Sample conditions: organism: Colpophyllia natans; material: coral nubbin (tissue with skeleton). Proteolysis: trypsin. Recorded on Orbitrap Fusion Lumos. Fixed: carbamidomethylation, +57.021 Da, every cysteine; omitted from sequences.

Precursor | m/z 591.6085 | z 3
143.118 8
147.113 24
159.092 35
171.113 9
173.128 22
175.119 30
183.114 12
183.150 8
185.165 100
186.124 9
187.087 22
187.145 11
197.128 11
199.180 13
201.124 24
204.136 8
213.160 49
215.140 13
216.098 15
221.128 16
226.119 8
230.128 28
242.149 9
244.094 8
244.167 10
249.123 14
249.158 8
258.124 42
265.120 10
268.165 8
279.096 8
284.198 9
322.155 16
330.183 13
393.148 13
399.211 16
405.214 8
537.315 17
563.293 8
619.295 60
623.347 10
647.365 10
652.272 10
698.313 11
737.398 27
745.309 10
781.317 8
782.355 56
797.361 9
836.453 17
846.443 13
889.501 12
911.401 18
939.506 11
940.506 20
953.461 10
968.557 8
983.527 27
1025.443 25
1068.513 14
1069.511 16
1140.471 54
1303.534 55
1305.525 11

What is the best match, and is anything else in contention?
* IVAWYDNEYGYSHR | near certain, 99%

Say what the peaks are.
143.118: VA-CO internal, 159.092: immonium W, 171.113: VA internal, 175.119: y1, 185.165: a2, 213.160: b2, 216.098: NE-CO internal, 230.128: AW-CO internal, 244.094: NE internal, 258.124: AW internal, 279.096: YD internal, 284.198: b3, 399.211: y3, 619.295: y5, 652.272: y10²⁺, 745.309: y11²⁺, 782.355: y6, 911.401: y7, 1025.443: y8, 1140.471: y9, 1303.534: y10

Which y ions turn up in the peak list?
y1, y3, y5, y6, y7, y8, y9, y10 and y11.